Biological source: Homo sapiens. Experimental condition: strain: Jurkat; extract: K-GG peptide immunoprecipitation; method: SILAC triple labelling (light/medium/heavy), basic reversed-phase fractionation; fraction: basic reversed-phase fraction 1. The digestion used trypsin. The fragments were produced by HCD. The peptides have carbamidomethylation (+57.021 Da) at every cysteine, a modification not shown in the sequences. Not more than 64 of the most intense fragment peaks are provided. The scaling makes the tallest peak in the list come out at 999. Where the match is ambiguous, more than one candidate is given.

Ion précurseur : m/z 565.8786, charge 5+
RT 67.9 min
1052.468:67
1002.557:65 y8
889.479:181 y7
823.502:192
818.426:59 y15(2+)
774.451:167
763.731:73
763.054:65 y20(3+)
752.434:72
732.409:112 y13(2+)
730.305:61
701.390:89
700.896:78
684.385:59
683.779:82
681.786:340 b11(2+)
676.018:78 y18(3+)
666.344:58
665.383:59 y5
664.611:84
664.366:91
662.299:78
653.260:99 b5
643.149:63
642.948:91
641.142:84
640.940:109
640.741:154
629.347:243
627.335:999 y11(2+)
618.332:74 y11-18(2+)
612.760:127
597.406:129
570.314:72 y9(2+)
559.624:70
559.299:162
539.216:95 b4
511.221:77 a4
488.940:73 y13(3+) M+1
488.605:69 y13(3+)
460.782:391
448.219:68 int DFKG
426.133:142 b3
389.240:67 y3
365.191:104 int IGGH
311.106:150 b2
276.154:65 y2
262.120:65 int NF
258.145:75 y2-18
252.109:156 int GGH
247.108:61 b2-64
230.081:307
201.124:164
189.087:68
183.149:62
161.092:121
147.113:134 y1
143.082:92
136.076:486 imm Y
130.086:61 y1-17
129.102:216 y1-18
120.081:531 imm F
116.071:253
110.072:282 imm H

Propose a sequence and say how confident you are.
YM[Oxidation]DINFDFKGDPIGGHIHSYLLEK, probability 99%

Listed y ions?
y1, y2, y3, y5, y7, y8, y9, y11, y13, y15, y18 and y20.

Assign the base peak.
Ion y11(2+) is the peak at m/z 627.335: the last 11 residues (GGHIHSYLLEK), charge 2+.

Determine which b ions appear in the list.
b2, b3, b4, b5 and b11.

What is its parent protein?
Unconventional myosin-Ig (MYO1G, B0I1T2), residues 165 to 188.